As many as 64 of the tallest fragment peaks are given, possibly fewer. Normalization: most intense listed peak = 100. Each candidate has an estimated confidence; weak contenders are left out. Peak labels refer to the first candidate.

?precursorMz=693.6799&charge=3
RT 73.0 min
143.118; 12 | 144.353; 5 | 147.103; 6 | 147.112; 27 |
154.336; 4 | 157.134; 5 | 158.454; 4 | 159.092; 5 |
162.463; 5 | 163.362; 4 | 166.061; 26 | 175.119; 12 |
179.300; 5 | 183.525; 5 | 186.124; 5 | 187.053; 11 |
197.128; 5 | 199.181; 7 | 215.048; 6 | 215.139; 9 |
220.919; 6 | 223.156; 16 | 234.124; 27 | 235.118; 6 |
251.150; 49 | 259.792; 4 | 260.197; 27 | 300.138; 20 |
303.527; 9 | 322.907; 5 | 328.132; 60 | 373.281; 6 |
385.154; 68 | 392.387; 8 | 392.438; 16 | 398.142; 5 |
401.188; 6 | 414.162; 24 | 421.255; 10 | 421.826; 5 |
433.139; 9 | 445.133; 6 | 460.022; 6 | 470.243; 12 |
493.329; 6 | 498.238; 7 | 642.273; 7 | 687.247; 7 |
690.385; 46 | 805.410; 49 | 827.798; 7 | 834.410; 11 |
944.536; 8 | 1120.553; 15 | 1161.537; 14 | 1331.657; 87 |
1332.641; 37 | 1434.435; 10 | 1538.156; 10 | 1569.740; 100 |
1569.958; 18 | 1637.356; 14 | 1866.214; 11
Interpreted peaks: 147.112 [y1] | 260.197 [y2] | 373.281 [y3] | 690.385 [y6] | 805.410 [y7] | 1120.553 [y10] | 1331.657 [y12] | 215.048 [b2] | 328.132 [b3] | 385.154 [b4] | 498.238 [b5] | 1161.537 [b11] | 187.053 [a2] | 300.138 [a3] | 470.243 [a5] | 223.156 [int. IH-CO] | 235.118 [int. HP] | 251.150 [int. IH] | 414.162 [int. PNSD] | 421.255 [int. GIIH] | 433.139 [int. DGME] | 642.273 [int. PNSDID]
Candidate: C(pyrocam)ALGIIHPNSDIDGMEILK (moderate)
Precursor neutral mass: 2078.018 Da

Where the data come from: The biological source of the sample is Schistosoma mansoni. Recorded for this sample: material: esophageal fragment; time: adult, 45 days after mouse infection. Proteins were subjected to digestion with trypsin.